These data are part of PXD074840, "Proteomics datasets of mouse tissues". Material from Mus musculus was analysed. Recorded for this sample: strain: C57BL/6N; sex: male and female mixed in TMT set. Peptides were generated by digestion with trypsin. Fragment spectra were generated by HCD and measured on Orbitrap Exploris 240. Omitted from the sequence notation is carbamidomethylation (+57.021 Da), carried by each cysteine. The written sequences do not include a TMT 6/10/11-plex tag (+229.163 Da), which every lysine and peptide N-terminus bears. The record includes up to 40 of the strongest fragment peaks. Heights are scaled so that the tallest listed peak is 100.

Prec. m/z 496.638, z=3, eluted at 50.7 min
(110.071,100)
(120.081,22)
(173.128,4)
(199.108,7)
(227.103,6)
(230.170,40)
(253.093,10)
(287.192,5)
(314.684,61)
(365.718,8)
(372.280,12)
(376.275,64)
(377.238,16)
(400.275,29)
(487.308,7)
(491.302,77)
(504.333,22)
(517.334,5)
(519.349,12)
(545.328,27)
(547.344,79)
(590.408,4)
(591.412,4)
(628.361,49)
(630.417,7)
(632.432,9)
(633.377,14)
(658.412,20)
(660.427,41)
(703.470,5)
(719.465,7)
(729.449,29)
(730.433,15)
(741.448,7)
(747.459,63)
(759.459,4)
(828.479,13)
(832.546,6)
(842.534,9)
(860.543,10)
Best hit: GLFISIHDK
Conf.: 99%
Modifications: only the fixed ones; Chemical formula: C64[13C]8H116N14[15N]2O17; Calculated mass: 1486.8913 Da; Protein match: NADP-dependent malic enzyme (Me1, P06801); Species: Mus musculus; Order not shown by the fragments: none
Ions assigned:
- imm. H, 110.071
- imm. F, 120.081
- tag ion, 230.170
- int. HD, 253.093
- b1, 287.192
- y3++, 314.684
- a2, 372.280
- y1, 376.275
- b2, 400.275
- y2, 491.302
- a3, 519.349
- b3, 547.344
- y3, 628.361
- a4, 632.432
- b4, 660.427
- a5, 719.465
- b5-H2O, 729.449
- y4, 741.448
- b5, 747.459
- y5, 828.479
- a6, 832.546
- b6-H2O, 842.534
- b6, 860.543
Probably co-isolated: FPALTPEQK, 3+, precursor 496.97. Ions: y2 504.333, b3 545.328, y3 633.377, b4 658.412, y4 730.433, b5 759.459